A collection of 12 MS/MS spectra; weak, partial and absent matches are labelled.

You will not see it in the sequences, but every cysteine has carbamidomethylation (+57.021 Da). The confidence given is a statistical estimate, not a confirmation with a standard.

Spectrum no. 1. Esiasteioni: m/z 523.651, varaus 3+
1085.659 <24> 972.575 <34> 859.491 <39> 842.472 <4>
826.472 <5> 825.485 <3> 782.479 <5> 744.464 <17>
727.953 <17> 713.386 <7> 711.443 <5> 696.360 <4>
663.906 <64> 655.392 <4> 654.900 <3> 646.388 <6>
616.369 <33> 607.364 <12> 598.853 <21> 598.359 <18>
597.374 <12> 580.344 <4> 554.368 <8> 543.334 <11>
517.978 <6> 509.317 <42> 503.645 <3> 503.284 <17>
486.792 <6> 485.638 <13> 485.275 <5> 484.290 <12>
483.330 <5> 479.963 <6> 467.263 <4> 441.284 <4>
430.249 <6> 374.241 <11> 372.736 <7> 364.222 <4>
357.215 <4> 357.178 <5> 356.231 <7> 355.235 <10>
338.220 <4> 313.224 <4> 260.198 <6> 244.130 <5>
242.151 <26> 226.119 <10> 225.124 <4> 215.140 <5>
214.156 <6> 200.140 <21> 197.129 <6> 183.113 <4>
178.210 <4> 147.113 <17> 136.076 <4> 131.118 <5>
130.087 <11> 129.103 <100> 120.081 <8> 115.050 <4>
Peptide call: (ac)-AKLQILDKLENLK at M+1, moderate; (ac)-AKLQ(deam)ILDKLENLK, very low
Either deamidation, or the instrument picked a heavier isotope.
Assignments under the best match:
1085.659 <24>[y9] 972.575 <34>[y8] 859.491 <39>[y7] 842.472 <4>[y7-NH3]
826.472 <5>[?] 825.485 <3>[?] 782.479 <5>[?] 744.464 <17>[y6]
727.953 <17>[y12²⁺] 713.386 <7>[?] 711.443 <5>[?] 696.360 <4>[?]
663.906 <64>[y11²⁺] 655.392 <4>[y11-NH3²⁺] 654.900 <3>[?] 646.388 <6>[?]
616.369 <33>[y5] 607.364 <12>[y10²⁺] 598.853 <21>[y10-NH3²⁺] 598.359 <18>[y5-H2O]
597.374 <12>[?] 580.344 <4>[?] 554.368 <8>[?] 543.334 <11>[y9²⁺]
517.978 <6>[?] 509.317 <42>[?] 503.645 <3>[?] 503.284 <17>[y4]
486.792 <6>[y8²⁺] 485.638 <13>[y12³⁺] 485.275 <5>[y4-H2O] 484.290 <12>[?]
483.330 <5>[internal KLQI] 479.963 <6>[?] 467.263 <4>[?] 441.284 <4>[?]
430.249 <6>[y7²⁺] 374.241 <11>[y3] 372.736 <7>[y6²⁺] 364.222 <4>[y6-NH3²⁺]
357.215 <4>[y3-NH3] 357.178 <5>[internal LEN] 356.231 <7>[y3-H2O] 355.235 <10>[b3]
338.220 <4>[?] 313.224 <4>[?] 260.198 <6>[y2] 244.130 <5>[internal DK]
242.151 <26>[b2] 226.119 <10>[?] 225.124 <4>[b2-NH3] 215.140 <5>[?]
214.156 <6>[a2] 200.140 <21>[?] 197.129 <6>[?] 183.113 <4>[?]
178.210 <4>[?] 147.113 <17>[y1] 136.076 <4>[?] 131.118 <5>[?]
130.087 <11>[y1-NH3] 129.103 <100>[y1-H2O] 120.081 <8>[?] 115.050 <4>[?]

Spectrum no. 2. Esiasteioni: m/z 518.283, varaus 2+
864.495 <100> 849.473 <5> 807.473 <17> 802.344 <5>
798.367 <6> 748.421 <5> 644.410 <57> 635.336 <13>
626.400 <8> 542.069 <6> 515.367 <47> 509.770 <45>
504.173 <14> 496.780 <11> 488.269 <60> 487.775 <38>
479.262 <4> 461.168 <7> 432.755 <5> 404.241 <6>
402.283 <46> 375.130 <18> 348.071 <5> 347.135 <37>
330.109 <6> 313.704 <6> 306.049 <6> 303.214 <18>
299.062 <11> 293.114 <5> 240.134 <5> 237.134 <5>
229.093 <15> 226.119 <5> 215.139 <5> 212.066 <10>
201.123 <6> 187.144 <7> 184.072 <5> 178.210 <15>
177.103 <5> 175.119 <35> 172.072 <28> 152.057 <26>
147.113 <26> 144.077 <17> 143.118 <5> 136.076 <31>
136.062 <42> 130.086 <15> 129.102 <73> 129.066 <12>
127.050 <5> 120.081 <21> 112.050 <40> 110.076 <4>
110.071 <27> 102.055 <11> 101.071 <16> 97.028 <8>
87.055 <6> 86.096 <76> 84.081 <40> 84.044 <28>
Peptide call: (ac)-ANYLEKVR at M+1, low; (ac)-AN(deam)YLEKVR, very low
Either deamidation, or the instrument picked a heavier isotope.
Assignments under the best match:
864.495 <100>[?] 849.473 <5>[?] 807.473 <17>[y6] 802.344 <5>[?]
798.367 <6>[?] 748.421 <5>[?] 644.410 <57>[y5] 635.336 <13>[?]
626.400 <8>[y5-H2O] 542.069 <6>[?] 515.367 <47>[?] 509.770 <45>[?]
504.173 <14>[?] 496.780 <11>[?] 488.269 <60>[?] 487.775 <38>[?]
479.262 <4>[?] 461.168 <7>[?] 432.755 <5>[?] 404.241 <6>[y6²⁺]
402.283 <46>[y3] 375.130 <18>[?] 348.071 <5>[?] 347.135 <37>[?]
330.109 <6>[?] 313.704 <6>[y5-H2O²⁺] 306.049 <6>[?] 303.214 <18>[?]
299.062 <11>[?] 293.114 <5>[?] 240.134 <5>[?] 237.134 <5>[?]
229.093 <15>[?] 226.119 <5>[?] 215.139 <5>[?] 212.066 <10>[?]
201.123 <6>[?] 187.144 <7>[?] 184.072 <5>[?] 178.210 <15>[?]
177.103 <5>[?] 175.119 <35>[y1] 172.072 <28>[?] 152.057 <26>[?]
147.113 <26>[?] 144.077 <17>[?] 143.118 <5>[?] 136.076 <31>[imm. Y]
136.062 <42>[?] 130.086 <15>[?] 129.102 <73>[?] 129.066 <12>[?]
127.050 <5>[?] 120.081 <21>[?] 112.050 <40>[?] 110.076 <4>[?]
110.071 <27>[?] 102.055 <11>[imm. E] 101.071 <16>[?] 97.028 <8>[?]
87.055 <6>[imm. N] 86.096 <76>[imm. L/I] 84.081 <40>[imm. K-NH3] 84.044 <28>[imm. E-H2O]

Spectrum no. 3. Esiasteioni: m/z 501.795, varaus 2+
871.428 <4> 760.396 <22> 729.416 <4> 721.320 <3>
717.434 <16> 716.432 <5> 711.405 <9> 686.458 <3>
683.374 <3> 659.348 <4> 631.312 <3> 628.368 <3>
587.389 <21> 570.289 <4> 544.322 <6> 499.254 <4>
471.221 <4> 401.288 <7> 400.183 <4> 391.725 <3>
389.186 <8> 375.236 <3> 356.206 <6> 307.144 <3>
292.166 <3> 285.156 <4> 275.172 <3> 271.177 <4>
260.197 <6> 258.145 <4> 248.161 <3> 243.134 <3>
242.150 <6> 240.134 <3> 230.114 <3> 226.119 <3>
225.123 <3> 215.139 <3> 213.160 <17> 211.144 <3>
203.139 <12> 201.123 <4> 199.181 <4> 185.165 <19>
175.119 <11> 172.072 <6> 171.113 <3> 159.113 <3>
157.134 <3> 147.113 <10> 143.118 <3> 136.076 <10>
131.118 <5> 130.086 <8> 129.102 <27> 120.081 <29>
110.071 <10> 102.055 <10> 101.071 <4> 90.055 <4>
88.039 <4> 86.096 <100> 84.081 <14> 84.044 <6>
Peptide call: SIGEKIN(deam)LK, very high
Calculated mass: 1001.5757 Da
Assignments:
871.428 <4>[?] 760.396 <22>[?] 729.416 <4>[?] 721.320 <3>[?]
717.434 <16>[?] 716.432 <5>[?] 711.405 <9>[?] 686.458 <3>[?]
683.374 <3>[?] 659.348 <4>[?] 631.312 <3>[?] 628.368 <3>[b6]
587.389 <21>[?] 570.289 <4>[?] 544.322 <6>[?] 499.254 <4>[?]
471.221 <4>[?] 401.288 <7>[?] 400.183 <4>[?] 391.725 <3>[?]
389.186 <8>[?] 375.236 <3>[?] 356.206 <6>[?] 307.144 <3>[?]
292.166 <3>[?] 285.156 <4>[?] 275.172 <3>[?] 271.177 <4>[?]
260.197 <6>[y2] 258.145 <4>[b3] 248.161 <3>[?] 243.134 <3>[?]
242.150 <6>[?] 240.134 <3>[b3-H2O] 230.114 <3>[?] 226.119 <3>[?]
225.123 <3>[?] 215.139 <3>[?] 213.160 <17>[?] 211.144 <3>[?]
203.139 <12>[?] 201.123 <4>[b2] 199.181 <4>[?] 185.165 <19>[?]
175.119 <11>[?] 172.072 <6>[?] 171.113 <3>[?] 159.113 <3>[?]
157.134 <3>[?] 147.113 <10>[y1] 143.118 <3>[?] 136.076 <10>[?]
131.118 <5>[?] 130.086 <8>[y1-NH3] 129.102 <27>[y1-H2O] 120.081 <29>[?]
110.071 <10>[?] 102.055 <10>[imm. E] 101.071 <4>[?] 90.055 <4>[?]
88.039 <4>[?] 86.096 <100>[imm. L/I] 84.081 <14>[imm. K-NH3] 84.044 <6>[imm. E-H2O]

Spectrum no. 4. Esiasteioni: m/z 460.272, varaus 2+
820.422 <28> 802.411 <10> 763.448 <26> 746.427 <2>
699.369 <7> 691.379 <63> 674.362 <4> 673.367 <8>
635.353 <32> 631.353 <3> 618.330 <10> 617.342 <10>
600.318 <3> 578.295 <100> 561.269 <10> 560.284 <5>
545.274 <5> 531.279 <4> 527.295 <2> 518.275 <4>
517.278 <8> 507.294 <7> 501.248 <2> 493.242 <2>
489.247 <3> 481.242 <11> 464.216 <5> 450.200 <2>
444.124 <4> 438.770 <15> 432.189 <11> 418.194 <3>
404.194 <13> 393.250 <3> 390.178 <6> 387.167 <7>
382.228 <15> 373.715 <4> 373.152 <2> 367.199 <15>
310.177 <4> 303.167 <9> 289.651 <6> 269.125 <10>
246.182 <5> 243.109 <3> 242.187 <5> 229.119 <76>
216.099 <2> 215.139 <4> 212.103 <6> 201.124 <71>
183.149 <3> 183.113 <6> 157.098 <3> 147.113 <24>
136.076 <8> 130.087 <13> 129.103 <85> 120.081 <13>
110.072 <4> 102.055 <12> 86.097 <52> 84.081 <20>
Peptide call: (ac)-IKQNFVK at M+1, high
Calculated mass: 917.5335 Da
Assignments:
820.422 <28>[?] 802.411 <10>[?] 763.448 <26>[y6] 746.427 <2>[y6-NH3]
699.369 <7>[?] 691.379 <63>[?] 674.362 <4>[b5 iso1] 673.367 <8>[b5]
635.353 <32>[y5] 631.353 <3>[?] 618.330 <10>[y5-NH3] 617.342 <10>[?]
600.318 <3>[?] 578.295 <100>[?] 561.269 <10>[?] 560.284 <5>[?]
545.274 <5>[?] 531.279 <4>[?] 527.295 <2>[?] 518.275 <4>[internal KQNF]
517.278 <8>[?] 507.294 <7>[y4] 501.248 <2>[?] 493.242 <2>[?]
489.247 <3>[internal QNFV] 481.242 <11>[?] 464.216 <5>[?] 450.200 <2>[?]
444.124 <4>[?] 438.770 <15>[?] 432.189 <11>[?] 418.194 <3>[?]
404.194 <13>[?] 393.250 <3>[y3] 390.178 <6>[internal QNF] 387.167 <7>[?]
382.228 <15>[y6²⁺] 373.715 <4>[y6-NH3²⁺] 373.152 <2>[?] 367.199 <15>[?]
310.177 <4>[?] 303.167 <9>[?] 289.651 <6>[?] 269.125 <10>[?]
246.182 <5>[y2] 243.109 <3>[?] 242.187 <5>[?] 229.119 <76>[?]
216.099 <2>[?] 215.139 <4>[?] 212.103 <6>[?] 201.124 <71>[?]
183.149 <3>[?] 183.113 <6>[?] 157.098 <3>[?] 147.113 <24>[y1]
136.076 <8>[?] 130.087 <13>[y1-NH3] 129.103 <85>[y1-H2O] 120.081 <13>[imm. F]
110.072 <4>[?] 102.055 <12>[?] 86.097 <52>[imm. L/I] 84.081 <20>[imm. K-NH3]

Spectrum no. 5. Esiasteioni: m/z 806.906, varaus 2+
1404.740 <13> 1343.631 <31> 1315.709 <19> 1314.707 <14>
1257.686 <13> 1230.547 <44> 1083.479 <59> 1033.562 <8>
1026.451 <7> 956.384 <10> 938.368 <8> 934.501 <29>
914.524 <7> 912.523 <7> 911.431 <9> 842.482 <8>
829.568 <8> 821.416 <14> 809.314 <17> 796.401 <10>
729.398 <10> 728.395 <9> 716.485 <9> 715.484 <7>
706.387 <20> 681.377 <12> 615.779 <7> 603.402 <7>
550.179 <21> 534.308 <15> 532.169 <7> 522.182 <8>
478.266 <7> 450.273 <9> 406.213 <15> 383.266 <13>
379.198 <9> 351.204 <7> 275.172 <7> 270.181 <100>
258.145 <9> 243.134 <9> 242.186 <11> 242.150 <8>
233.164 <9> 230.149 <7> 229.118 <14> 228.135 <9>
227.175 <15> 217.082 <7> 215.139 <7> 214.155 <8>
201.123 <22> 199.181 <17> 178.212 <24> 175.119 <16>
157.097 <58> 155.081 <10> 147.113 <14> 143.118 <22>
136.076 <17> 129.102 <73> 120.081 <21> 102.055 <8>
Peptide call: (ac)-IILFGDDDFKMQK at M+1, very high
Calculated mass: 1610.8014 Da
Assignments:
1404.740 <13>[?] 1343.631 <31>[y11] 1315.709 <19>[?] 1314.707 <14>[?]
1257.686 <13>[?] 1230.547 <44>[y10] 1083.479 <59>[y9] 1033.562 <8>[?]
1026.451 <7>[y8] 956.384 <10>[?] 938.368 <8>[?] 934.501 <29>[?]
914.524 <7>[?] 912.523 <7>[?] 911.431 <9>[y7] 842.482 <8>[?]
829.568 <8>[?] 821.416 <14>[?] 809.314 <17>[?] 796.401 <10>[y6]
729.398 <10>[?] 728.395 <9>[?] 716.485 <9>[?] 715.484 <7>[?]
706.387 <20>[?] 681.377 <12>[y5] 615.779 <7>[y10²⁺] 603.402 <7>[?]
550.179 <21>[?] 534.308 <15>[y4] 532.169 <7>[?] 522.182 <8>[?]
478.266 <7>[?] 450.273 <9>[?] 406.213 <15>[y3] 383.266 <13>[?]
379.198 <9>[?] 351.204 <7>[?] 275.172 <7>[y2] 270.181 <100>[?]
258.145 <9>[y2-NH3] 243.134 <9>[?] 242.186 <11>[?] 242.150 <8>[?]
233.164 <9>[?] 230.149 <7>[?] 229.118 <14>[?] 228.135 <9>[?]
227.175 <15>[?] 217.082 <7>[?] 215.139 <7>[?] 214.155 <8>[?]
201.123 <22>[?] 199.181 <17>[?] 178.212 <24>[?] 175.119 <16>[?]
157.097 <58>[?] 155.081 <10>[?] 147.113 <14>[y1] 143.118 <22>[?]
136.076 <17>[?] 129.102 <73>[y1-H2O] 120.081 <21>[imm. F] 102.055 <8>[?]

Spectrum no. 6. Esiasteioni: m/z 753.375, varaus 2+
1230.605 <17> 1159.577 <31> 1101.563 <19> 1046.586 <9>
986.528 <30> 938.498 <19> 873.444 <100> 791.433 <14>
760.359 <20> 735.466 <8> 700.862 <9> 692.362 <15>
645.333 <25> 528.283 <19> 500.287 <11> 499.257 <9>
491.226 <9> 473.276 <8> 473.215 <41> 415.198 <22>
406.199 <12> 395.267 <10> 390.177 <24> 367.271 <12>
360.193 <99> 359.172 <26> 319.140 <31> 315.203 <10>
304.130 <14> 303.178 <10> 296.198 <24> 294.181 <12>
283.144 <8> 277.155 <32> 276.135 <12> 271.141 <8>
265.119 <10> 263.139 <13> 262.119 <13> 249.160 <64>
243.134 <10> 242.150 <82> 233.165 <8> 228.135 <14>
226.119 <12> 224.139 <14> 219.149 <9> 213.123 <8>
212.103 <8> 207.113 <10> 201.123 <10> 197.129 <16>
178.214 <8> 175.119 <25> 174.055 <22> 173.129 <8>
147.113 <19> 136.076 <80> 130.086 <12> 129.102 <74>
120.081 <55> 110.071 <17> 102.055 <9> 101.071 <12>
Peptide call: not identified

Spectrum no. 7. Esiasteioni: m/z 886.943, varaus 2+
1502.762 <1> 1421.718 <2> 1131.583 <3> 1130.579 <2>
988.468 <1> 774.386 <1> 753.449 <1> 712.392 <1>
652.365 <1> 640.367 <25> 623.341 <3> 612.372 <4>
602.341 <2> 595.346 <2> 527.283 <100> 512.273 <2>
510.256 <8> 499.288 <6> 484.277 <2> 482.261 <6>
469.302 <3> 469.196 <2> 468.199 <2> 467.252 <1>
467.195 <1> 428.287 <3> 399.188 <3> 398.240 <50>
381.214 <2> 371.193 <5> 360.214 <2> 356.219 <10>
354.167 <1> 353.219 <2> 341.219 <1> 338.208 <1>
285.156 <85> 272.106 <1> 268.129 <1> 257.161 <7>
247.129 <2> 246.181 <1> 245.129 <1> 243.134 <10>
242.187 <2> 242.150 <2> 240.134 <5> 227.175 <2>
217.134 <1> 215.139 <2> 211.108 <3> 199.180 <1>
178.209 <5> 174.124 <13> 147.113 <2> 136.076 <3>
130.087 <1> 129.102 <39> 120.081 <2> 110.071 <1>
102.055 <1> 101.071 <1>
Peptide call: unassigned

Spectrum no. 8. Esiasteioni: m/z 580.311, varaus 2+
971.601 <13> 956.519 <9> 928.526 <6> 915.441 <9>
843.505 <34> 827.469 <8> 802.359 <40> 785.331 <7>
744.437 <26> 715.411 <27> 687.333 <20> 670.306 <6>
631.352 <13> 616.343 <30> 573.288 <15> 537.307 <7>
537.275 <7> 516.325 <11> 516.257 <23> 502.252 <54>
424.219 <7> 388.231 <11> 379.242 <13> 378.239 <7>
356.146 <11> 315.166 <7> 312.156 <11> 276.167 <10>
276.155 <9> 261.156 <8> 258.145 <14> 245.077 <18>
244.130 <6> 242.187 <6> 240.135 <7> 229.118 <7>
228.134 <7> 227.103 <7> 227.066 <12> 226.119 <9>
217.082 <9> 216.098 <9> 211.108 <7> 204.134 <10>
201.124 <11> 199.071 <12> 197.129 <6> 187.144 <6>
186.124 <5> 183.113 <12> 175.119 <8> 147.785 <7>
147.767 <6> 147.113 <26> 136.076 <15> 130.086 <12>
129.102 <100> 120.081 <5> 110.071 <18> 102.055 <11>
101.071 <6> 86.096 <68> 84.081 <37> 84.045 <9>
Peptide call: no reliable match

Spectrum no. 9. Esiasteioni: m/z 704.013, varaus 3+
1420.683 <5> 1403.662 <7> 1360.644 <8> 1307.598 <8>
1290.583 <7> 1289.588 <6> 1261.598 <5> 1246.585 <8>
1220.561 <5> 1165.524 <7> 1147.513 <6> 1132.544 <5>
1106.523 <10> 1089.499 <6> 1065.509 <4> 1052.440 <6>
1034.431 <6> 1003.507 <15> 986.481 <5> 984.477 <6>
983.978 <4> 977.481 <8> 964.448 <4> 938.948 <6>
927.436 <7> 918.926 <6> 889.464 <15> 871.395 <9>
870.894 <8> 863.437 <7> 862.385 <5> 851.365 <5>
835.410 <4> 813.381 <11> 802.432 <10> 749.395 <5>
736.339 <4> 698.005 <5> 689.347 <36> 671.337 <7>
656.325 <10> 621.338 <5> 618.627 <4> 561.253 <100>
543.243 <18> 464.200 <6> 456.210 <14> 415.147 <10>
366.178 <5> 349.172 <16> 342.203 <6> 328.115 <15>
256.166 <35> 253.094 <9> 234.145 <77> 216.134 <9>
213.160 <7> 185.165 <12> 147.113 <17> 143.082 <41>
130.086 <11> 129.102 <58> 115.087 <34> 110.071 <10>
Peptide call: no confident match

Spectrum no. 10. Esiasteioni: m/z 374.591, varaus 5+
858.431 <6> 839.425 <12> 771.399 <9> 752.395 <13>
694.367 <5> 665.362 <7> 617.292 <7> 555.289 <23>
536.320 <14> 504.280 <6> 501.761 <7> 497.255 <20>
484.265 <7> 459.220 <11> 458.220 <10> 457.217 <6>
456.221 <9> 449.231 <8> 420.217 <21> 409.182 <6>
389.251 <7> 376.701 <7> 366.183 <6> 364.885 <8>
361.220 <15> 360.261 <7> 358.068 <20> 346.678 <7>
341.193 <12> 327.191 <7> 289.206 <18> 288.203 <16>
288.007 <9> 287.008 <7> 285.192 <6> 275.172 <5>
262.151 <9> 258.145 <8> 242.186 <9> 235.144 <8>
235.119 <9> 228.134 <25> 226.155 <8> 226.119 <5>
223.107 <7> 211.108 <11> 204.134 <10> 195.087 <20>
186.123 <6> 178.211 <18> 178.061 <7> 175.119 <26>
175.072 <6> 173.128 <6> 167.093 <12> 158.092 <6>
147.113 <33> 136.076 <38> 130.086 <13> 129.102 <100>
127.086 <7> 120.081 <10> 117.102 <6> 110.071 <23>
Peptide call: no peptide assigned

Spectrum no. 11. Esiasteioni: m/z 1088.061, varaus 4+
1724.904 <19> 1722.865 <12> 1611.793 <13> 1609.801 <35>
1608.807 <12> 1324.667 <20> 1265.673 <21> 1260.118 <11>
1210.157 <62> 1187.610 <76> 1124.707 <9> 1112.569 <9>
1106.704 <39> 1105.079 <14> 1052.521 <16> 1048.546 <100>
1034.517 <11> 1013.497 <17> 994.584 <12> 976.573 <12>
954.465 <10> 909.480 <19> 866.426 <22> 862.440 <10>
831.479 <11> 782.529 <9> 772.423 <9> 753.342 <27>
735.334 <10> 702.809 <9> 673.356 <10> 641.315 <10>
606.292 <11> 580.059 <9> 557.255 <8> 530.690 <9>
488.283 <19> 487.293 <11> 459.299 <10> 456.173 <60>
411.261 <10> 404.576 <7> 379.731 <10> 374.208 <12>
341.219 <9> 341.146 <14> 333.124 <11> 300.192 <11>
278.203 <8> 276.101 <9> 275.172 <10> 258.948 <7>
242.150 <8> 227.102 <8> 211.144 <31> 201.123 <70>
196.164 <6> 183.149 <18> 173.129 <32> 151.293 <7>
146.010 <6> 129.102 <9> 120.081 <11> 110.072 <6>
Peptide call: unknown

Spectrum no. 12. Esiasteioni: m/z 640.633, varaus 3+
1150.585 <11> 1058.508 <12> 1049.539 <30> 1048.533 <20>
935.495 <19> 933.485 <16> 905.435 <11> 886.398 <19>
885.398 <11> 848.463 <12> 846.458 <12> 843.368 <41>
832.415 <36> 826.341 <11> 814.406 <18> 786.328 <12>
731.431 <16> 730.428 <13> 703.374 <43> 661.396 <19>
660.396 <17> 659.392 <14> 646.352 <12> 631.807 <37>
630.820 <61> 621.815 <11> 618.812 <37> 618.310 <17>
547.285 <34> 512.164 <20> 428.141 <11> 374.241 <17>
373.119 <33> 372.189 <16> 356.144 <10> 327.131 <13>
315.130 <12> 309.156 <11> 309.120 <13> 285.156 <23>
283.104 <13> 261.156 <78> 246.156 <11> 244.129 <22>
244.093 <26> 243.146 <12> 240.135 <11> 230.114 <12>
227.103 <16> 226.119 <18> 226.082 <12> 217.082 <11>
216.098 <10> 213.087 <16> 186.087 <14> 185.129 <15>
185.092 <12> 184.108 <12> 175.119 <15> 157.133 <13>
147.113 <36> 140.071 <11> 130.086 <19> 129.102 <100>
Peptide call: no peptide assigned

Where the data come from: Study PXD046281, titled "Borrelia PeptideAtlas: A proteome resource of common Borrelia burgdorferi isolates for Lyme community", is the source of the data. Source organism: Borreliella burgdorferi. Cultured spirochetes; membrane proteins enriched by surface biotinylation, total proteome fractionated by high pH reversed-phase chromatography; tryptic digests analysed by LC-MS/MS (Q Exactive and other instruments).